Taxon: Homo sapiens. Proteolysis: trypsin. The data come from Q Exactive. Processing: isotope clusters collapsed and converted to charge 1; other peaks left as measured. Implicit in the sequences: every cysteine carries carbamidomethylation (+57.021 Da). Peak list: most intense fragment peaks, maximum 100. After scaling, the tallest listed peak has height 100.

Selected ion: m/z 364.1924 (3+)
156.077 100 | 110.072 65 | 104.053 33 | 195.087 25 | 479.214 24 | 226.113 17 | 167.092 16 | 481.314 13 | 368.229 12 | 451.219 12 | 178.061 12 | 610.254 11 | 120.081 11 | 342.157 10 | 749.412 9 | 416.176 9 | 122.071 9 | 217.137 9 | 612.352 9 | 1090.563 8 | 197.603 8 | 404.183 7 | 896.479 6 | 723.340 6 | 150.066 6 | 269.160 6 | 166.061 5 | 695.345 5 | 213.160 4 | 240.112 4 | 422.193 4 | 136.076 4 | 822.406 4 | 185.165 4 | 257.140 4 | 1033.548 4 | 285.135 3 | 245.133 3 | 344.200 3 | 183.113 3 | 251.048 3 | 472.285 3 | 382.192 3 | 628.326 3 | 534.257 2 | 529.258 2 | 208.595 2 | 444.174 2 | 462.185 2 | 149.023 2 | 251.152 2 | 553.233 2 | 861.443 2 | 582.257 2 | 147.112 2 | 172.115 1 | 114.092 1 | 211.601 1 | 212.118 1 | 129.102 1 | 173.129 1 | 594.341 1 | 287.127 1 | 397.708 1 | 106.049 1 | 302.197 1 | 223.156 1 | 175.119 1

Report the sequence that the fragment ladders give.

Charge 3+ and m/z 364.1924 put the neutral mass of the precursor at 1089.555 Da.

y ions read from the C-terminal end; the starting point is water plus a proton (19.018):
y1 156.077: +137.059 = H
y2 269.160: +113.083 = L/I
y3 368.229: +99.069 = V
y4 481.314: +113.085 = L/I
y5 612.352: +131.038 = M
y6 749.412: +137.060 = H
y7 896.479: +147.067 = F
y8 1033.548: +137.069 = H
Intact peptide (MH+) less the final y ion: 57.01 = G

b ladder as read from the N-terminus, with a proton (1.007) as the base:
b2 195.087: +194.080 = a gap that may be G + H (this step gives no order)
b3 342.157: +147.070 = F
b4 479.214: +137.057 = H
b5 610.254: +131.040 = M
b6 723.340: +113.086 = L/I
b7 822.406: +99.066 = V
MH+ - H2O - last b ion: 250.15 = a gap that may be H + L/I (this step gives no order)

The peptide that matches is GHFHMIVIH, with a calculated mass of 1089.554 Da. Caveat: nothing in these steps tells L from I.

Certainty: near certain, 99%
Annotated peaks: 156.077 = y1; 110.072 = immonium H; 104.053 = immonium M; 195.087 = b2; 479.214 = b4; 167.092 = a2; 481.314 = y4; 368.229 = y3; 451.219 = a4; 610.254 = b5; 120.081 = immonium F; 342.157 = b3; 749.412 = y6; 416.176 = internal FHM; 217.137 = internal MI-CO; 612.352 = y5; 1090.563 = prec; 896.479 = y7; 723.340 = b6; 269.160 = y2; 695.345 = a6; 213.160 = internal IV; 240.112 = b4^2; 422.193 = internal HFH; 822.406 = b7; 185.165 = internal IV-CO; 257.140 = internal HF-CO; 1033.548 = y8; 285.135 = internal HF; 245.133 = internal MI; 344.200 = internal MIV; 382.192 = internal HMI; 529.258 = internal FHMI; 251.152 = y2-H2O; 553.233 = internal HFHM; 582.257 = a5